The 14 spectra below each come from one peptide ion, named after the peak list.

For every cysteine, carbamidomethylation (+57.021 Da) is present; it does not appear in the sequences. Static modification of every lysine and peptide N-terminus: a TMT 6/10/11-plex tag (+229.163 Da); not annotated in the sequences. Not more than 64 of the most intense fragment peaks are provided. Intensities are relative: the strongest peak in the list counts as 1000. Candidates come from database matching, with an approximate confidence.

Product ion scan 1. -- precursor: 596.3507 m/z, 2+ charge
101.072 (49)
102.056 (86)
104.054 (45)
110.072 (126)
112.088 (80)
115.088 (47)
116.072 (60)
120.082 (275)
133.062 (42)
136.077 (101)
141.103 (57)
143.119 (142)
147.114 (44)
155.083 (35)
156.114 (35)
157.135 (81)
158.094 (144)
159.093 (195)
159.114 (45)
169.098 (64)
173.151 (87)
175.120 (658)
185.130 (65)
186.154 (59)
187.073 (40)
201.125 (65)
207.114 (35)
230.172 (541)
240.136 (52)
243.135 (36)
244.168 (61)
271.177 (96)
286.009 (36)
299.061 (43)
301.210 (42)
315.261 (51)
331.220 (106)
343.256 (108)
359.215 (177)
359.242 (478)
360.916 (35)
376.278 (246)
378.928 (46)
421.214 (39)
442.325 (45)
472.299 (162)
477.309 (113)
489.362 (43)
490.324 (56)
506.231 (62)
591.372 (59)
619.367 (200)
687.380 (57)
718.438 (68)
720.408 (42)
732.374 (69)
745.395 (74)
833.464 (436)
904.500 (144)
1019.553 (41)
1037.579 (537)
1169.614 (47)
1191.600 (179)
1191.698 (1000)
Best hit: ELFVDALR (prob. 99%)
Modifications: only the fixed ones
Peak identities:
102.056  E immonium
112.088  R-NH3 immonium
120.082  F immonium
158.094  y1-NH3
175.120  y1
230.172  whole tag
271.177  y2-NH3
331.220  a1
359.215  b1
359.242  y3
472.299  b2
591.372  a3
619.367  b3
718.438  b4
720.408  y6
833.464  b5
904.500  b6
1191.698  precursor

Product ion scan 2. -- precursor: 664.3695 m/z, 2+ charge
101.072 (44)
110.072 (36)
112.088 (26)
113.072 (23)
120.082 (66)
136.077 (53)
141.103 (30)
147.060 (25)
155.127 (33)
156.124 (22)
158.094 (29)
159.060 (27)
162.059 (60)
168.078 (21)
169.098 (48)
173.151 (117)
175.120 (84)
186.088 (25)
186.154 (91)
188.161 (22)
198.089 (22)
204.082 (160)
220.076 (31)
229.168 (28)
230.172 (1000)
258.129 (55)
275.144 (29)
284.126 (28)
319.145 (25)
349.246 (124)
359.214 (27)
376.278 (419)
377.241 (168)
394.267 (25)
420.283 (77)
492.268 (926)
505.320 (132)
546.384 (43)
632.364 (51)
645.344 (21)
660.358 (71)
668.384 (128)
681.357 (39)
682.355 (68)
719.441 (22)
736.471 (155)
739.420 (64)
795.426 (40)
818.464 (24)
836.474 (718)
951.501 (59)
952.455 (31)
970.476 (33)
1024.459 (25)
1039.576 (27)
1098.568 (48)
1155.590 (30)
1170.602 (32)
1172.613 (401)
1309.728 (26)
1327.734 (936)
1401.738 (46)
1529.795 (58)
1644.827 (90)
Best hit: FDPAYEK (prob. 99%)
Modifications: only the fixed ones
From protein: Catalase-peroxidase (katG, Q0K815)
Protein positions: 397-403
Peak identities:
120.082  F immonium
136.077  Y immonium
141.103  internal-PA-CO
169.098  internal-PA
230.172  whole tag
284.126  internal-DPA
349.246  a1
376.278  y1
377.241  b1
492.268  b2
505.320  y2
632.364  a4
660.358  b4
668.384  y3
739.420  y4
818.464  y5-H2O
836.474  y5
951.501  y6
1327.734  precursor

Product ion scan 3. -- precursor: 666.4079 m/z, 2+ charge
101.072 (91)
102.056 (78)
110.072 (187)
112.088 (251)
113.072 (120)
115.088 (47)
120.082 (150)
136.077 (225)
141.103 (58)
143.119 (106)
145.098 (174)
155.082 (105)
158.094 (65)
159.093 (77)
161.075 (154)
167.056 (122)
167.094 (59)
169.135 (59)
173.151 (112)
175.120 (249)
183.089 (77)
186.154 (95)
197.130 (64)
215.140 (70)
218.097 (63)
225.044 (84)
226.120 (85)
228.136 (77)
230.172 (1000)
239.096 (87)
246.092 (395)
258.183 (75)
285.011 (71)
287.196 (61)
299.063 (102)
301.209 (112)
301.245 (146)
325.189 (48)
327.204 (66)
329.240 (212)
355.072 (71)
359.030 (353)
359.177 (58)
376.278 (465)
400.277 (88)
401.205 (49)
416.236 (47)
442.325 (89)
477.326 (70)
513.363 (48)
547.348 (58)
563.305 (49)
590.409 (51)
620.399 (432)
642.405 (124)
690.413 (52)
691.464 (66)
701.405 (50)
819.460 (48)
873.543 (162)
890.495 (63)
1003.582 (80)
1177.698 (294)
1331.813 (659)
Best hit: VLAEWQK (prob. 98%)
Modifications: only the fixed ones
From protein: 2-aminoethylphosphonate ABC transporter substrate-binding protein (H16_B1950, Q0JZU2)
Protein positions: 328-334
Peak identities:
101.072  Q immonium
102.056  E immonium
159.093  W immonium
230.172  whole tag
301.245  a1
329.240  b1
376.278  y1
442.325  b2
513.363  b3
642.405  b4
690.413  y3
819.460  y4
890.495  y5
1003.582  y6
1331.813  precursor

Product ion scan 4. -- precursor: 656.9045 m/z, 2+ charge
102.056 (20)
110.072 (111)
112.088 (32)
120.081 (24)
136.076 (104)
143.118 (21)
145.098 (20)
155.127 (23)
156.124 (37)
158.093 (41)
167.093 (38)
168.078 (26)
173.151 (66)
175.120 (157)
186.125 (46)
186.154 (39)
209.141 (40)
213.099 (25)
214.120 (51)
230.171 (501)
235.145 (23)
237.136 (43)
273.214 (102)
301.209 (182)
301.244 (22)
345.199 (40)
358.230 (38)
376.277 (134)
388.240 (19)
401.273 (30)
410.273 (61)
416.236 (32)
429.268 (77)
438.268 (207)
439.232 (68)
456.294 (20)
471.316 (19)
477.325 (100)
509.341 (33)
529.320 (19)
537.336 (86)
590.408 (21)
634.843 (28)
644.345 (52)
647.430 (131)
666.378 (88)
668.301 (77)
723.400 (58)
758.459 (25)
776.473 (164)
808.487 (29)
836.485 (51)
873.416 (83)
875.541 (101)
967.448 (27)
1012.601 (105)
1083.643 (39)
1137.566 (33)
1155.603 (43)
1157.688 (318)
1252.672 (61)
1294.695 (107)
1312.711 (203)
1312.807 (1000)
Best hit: AHVEGITK (prob. 99%)
Modifications: only the fixed ones
From protein: Homoserine dehydrogenase (thrA, Q0K9F8)
Protein positions: 223-230
Peak identities:
102.056  E immonium
110.072  H immonium
230.171  whole tag
273.214  a1
301.209  b1
376.277  y1
410.273  a2
429.268  y6-H2O^2
438.268  b2
477.325  y2
509.341  a3
537.336  b3
590.408  y3
647.430  y4
666.378  b4
723.400  b5
758.459  y5-H2O
776.473  y5
808.487  a6
836.485  b6
875.541  y6
1012.601  y7
1312.807  precursor

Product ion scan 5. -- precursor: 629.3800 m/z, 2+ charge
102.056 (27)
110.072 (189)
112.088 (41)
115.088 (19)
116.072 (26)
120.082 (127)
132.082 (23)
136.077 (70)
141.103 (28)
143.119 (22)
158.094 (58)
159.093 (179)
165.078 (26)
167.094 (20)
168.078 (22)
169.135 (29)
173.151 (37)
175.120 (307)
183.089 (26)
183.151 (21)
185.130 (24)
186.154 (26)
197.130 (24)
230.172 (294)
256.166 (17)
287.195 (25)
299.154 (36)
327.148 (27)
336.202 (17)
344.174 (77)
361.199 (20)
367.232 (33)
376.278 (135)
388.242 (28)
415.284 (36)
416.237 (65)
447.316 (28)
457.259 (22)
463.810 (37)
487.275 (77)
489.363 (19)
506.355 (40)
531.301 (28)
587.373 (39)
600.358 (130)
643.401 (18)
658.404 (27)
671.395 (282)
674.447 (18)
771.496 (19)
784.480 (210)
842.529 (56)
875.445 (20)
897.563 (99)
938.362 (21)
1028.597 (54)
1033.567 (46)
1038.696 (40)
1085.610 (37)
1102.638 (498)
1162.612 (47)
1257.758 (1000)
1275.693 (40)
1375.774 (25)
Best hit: GEALALLWR (prob. 99%)
Modifications: only the fixed ones
From protein: (S)-2-haloacid dehalogenase (H16_A2218, Q0K9K6)
Protein positions: 33-41
Peak identities:
102.056  E immonium
112.088  R-NH3 immonium
158.094  y1-NH3
159.093  W immonium
175.120  y1
230.172  whole tag
256.166  internal-ALA
287.195  b1
344.174  y2-NH3
361.199  y2
388.242  a2
416.237  b2
457.259  y3-NH3
487.275  b3
587.373  y4
600.358  b4
643.401  a5
658.404  y5
671.395  b5
771.496  y6
784.480  b6
842.529  y7
897.563  b7
1257.758  precursor

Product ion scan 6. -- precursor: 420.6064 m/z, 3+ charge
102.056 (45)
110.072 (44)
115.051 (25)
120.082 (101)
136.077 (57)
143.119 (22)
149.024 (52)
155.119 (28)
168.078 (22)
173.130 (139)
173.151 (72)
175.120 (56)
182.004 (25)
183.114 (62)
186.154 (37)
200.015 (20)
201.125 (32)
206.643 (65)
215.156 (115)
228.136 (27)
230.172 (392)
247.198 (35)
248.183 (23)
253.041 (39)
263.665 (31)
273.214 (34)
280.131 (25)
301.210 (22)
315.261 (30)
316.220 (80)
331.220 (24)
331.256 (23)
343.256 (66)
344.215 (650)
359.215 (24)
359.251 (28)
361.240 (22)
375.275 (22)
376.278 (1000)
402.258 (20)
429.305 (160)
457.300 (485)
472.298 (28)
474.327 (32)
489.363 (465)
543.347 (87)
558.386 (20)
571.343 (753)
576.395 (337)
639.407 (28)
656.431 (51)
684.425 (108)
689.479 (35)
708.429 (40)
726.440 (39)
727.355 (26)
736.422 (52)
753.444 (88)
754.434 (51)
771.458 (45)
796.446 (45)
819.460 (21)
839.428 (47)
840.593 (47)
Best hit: NINLSIK (prob. 99%)
Modifications: only the fixed ones
From protein: 30S ribosomal protein S1 (rpsA, Q0KDH6)
Protein positions: 519-525
Peak identities:
173.130  internal-LS-CO
183.114  internal-LS-H2O
201.125  internal-LS
228.136  internal-IN
230.172  whole tag
316.220  a1
344.215  b1
359.251  y1-NH3
376.278  y1
429.305  a2
457.300  b2
489.363  y2
543.347  a3
558.386  y3-H2O
571.343  b3
576.395  y3
656.431  a4
684.425  b4
689.479  y4
753.444  b5-H2O
754.434  b5-NH3
771.458  b5

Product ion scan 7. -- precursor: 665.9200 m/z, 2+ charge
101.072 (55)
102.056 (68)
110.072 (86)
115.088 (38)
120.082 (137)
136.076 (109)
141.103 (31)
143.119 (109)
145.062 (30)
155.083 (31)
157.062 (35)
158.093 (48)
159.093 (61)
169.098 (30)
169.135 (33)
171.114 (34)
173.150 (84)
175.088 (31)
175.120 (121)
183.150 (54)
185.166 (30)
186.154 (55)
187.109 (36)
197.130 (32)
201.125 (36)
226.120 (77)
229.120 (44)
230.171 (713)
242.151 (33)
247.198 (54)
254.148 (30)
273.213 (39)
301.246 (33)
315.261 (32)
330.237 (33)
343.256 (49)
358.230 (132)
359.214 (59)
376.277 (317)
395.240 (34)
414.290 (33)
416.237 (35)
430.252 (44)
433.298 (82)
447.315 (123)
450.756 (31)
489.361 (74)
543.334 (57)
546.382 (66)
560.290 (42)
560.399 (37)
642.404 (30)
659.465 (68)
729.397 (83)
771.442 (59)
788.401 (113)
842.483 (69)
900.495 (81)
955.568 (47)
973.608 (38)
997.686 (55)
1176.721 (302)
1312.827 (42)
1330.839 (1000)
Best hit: EALVEALK (prob. 90%)
Modifications: only the fixed ones
From protein: Chromosome partitioning protein ParB (parB3, Q0K5B4)
Protein positions: 320-327
Peak identities:
102.056  E immonium
230.171  whole tag
359.214  b1
376.277  y1
430.252  b2
489.361  y2
543.334  b3
560.399  y3
642.404  b4
771.442  b5
842.483  b6
955.568  b7
1330.839  precursor

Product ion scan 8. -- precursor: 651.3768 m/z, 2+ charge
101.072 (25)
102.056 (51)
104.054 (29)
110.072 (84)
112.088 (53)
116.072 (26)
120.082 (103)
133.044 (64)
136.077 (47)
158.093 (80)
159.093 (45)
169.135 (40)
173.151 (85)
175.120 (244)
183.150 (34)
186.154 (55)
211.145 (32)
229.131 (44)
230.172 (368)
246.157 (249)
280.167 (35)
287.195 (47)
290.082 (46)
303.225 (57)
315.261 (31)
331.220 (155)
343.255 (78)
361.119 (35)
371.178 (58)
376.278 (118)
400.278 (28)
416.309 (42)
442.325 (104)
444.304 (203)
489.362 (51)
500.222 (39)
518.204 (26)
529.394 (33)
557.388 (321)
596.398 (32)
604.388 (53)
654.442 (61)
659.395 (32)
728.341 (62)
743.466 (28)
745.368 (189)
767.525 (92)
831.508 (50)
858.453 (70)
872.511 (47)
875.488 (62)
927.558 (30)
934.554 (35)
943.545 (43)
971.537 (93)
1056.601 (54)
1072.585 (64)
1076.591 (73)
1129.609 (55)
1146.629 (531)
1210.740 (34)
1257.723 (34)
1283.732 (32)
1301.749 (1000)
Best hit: TLLPLCEAR (prob. 99%)
Modifications: only the fixed ones
From protein: Aldo/keto oxidoreductase (H16_B1202, Q0K1Y1)
Protein positions: 209-217
Peak identities:
102.056  E immonium
112.088  R-NH3 immonium
133.044  C(cam) immonium
158.093  y1-NH3
175.120  y1
229.131  y2-NH3
230.172  whole tag
246.157  y2
303.225  a1
331.220  b1
361.119  internal-CEA
371.178  internal-PLC
416.309  a2
444.304  b2
500.222  internal-PLCE
518.204  y4-NH3
529.394  a3
557.388  b3
654.442  b4
728.341  y6-NH3
745.368  y6
767.525  b5
858.453  y7
927.558  b6
971.537  y8
1056.601  b7
1301.749  precursor

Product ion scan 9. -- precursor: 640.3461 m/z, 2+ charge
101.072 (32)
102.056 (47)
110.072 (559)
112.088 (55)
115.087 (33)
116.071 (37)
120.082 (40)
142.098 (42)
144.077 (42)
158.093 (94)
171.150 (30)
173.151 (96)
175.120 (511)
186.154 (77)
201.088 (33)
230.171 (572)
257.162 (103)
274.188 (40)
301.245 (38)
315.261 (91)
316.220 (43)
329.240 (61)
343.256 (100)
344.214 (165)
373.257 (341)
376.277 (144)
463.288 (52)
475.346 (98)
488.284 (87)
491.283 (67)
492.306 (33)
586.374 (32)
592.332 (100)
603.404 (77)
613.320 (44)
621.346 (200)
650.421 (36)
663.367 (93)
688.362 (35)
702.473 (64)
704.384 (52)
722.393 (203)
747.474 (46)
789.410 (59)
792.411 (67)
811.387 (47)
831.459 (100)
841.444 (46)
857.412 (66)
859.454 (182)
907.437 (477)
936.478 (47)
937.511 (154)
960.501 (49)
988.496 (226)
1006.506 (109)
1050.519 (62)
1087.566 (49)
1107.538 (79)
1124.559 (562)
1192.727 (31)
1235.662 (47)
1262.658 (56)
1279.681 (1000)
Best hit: NFTAEDVVR (prob. 99%)
Modifications: only the fixed ones
From protein: Isocitrate lyase (iclB, Q0K9J7)
Protein positions: 26-34
Peak identities:
102.056  E immonium
112.088  R-NH3 immonium
120.082  F immonium
158.093  y1-NH3
175.120  y1
230.171  whole tag
257.162  y2-NH3
274.188  y2
316.220  a1
344.214  b1
373.257  y3
463.288  a2
488.284  y4
491.283  b2
592.332  b3
663.367  b4
688.362  y6
789.410  y7
792.411  b5
907.437  b6
936.478  y8
988.496  b7-H2O
1006.506  b7
1087.566  b8-H2O
1279.681  precursor

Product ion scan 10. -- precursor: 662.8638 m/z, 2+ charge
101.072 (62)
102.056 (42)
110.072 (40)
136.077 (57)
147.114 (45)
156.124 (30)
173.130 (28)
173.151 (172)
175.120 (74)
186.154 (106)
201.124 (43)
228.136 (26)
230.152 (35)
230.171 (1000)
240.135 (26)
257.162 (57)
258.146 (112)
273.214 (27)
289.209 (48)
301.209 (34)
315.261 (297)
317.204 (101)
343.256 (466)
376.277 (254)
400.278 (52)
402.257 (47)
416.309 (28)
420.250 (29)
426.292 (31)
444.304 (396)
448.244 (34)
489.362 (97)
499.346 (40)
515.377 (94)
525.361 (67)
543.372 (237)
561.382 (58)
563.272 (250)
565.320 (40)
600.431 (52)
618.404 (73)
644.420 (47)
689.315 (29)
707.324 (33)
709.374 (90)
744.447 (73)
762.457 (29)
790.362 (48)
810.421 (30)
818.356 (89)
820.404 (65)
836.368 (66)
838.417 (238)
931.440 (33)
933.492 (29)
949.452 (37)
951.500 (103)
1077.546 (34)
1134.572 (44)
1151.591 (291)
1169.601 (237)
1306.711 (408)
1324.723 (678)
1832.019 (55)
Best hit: SM(ox)DQEIK (prob. 90%)
Modifications: oxidation on M2
From protein: Succinate dehydrogenase flavoprotein subunit (sdhA, Q0K8F9)
Protein positions: 297-303
Peak identities:
101.072  Q immonium
102.056  E immonium
230.171  whole tag
289.209  a1
317.204  b1
376.277  y1
489.362  y2
618.404  y3
689.315  b4-H2O
707.324  b4
818.356  b5-H2O
836.368  b5
931.440  b6-H2O
949.452  b6
1324.723  precursor

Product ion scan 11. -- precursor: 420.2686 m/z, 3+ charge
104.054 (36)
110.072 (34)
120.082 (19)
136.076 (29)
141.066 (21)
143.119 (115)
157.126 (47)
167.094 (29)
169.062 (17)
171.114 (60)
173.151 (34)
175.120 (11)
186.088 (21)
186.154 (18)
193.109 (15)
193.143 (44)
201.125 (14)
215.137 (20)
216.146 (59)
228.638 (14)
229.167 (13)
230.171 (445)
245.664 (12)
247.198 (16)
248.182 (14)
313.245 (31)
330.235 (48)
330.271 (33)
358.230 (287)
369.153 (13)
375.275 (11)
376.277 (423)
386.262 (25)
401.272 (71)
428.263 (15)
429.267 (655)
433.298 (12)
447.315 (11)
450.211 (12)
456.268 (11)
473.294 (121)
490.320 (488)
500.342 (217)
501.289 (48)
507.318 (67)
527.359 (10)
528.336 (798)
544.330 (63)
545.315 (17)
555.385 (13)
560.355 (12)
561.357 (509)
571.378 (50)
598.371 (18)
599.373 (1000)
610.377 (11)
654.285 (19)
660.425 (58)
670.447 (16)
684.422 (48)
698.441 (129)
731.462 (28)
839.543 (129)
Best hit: QAVAVANK (prob. 99%)
Modifications: only the fixed ones
From protein: ABC-type transporter, periplasmic component: HAAT family (livK1, Q0K8G3)
Protein positions: 81-88
Peak identities:
143.119  internal-AV-CO
171.114  internal-AV
186.088  internal-AN
230.171  whole tag
245.664  y2^2
330.235  a1
358.230  b1
376.277  y1
401.272  a2
429.267  b2
473.294  y2-NH3
490.320  y2
500.342  a3
528.336  b3
544.330  y3-NH3
561.357  y3
571.378  a4
599.373  b4
660.425  y4
670.447  a5
698.441  b5
731.462  y5

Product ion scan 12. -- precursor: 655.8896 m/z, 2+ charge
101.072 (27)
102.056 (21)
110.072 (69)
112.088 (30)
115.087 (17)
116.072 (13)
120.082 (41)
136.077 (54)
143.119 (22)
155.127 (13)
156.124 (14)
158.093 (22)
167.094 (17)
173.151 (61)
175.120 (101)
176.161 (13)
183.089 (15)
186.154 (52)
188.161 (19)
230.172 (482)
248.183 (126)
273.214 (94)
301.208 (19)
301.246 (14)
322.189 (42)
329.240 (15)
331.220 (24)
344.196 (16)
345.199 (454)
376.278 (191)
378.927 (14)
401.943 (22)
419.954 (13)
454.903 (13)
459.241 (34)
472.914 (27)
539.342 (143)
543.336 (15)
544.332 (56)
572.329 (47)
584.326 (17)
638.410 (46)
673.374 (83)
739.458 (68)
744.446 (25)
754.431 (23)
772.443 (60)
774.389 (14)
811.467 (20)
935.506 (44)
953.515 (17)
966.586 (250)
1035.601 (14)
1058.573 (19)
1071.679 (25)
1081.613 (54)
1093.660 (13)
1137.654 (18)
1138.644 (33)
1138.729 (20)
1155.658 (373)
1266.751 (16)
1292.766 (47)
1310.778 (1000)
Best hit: DGGITVYK (prob. 99%)
Modifications: only the fixed ones
From protein: ABC-type transporter, periplasmic component: HAAT family (H16_A3630, Q0K5N4)
Protein positions: 361-368
Peak identities:
136.077  Y immonium
230.172  whole tag
345.199  b1
376.278  y1
459.241  b3
539.342  y2
544.332  a4
572.329  b4
638.410  y3
673.374  b5
739.458  y4
744.446  a6
754.431  b6-H2O
772.443  b6
935.506  b7
966.586  y7
1310.778  precursor

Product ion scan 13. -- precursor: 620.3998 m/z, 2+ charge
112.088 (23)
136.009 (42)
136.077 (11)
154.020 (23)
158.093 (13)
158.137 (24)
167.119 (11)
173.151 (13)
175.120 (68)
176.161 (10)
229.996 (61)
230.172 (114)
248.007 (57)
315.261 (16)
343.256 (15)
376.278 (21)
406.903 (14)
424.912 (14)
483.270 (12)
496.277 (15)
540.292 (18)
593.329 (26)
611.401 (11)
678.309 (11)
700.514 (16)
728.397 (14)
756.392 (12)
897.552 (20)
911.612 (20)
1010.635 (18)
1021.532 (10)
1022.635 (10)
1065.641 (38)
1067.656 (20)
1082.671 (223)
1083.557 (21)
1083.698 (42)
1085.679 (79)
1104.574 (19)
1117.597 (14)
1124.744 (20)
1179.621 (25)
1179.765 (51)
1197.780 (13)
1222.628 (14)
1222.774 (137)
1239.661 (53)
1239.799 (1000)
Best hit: IKGPGPGR (prob. 90%)
Modifications: only the fixed ones
From protein: Small ribosomal subunit protein uS11 (rpsK, Q0K643)
Protein positions: 89-96
Peak identities:
112.088  R-NH3 immonium
158.093  y1-NH3
175.120  y1
230.172  whole tag
315.261  a1
343.256  b1
483.270  y5
540.292  y6
611.401  precursor-H2O^2
700.514  b2
897.552  y7
911.612  b5
1239.799  precursor

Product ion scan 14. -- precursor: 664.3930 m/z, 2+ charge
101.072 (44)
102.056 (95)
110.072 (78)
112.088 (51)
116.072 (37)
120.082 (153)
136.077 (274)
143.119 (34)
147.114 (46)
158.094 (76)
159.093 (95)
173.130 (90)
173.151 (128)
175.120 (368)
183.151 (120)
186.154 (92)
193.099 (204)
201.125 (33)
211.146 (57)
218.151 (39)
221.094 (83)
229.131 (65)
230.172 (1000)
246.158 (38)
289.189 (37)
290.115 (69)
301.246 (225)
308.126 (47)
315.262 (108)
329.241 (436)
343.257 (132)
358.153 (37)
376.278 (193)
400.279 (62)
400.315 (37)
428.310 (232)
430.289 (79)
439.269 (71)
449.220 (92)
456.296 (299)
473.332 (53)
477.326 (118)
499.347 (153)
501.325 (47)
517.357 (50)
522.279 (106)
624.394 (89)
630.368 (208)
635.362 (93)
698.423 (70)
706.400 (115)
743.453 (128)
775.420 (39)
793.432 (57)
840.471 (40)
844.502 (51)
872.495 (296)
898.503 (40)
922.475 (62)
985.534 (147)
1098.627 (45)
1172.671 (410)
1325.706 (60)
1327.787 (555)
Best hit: LSAELEPIAR (prob. 99%)
Modifications: only the fixed ones
Peak identities:
102.056  E immonium
112.088  R-NH3 immonium
158.094  y1-NH3
175.120  y1
229.131  y2-NH3
230.172  whole tag
246.158  y2
315.262  a1
343.257  b1
430.289  b2
439.269  y4-NH3
456.296  y4
473.332  a3
501.325  b3
630.368  b4
698.423  y6
743.453  b5
844.502  a6
872.495  b6
898.503  y8
985.534  y9
1327.787  precursor

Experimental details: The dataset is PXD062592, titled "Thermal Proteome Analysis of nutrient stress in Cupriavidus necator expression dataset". organism=Cupriavidus necator H16. Protease used: trypsin. Spectrometer: Q Exactive. Fragments with a clear isotope pattern were recalculated as singly charged ions.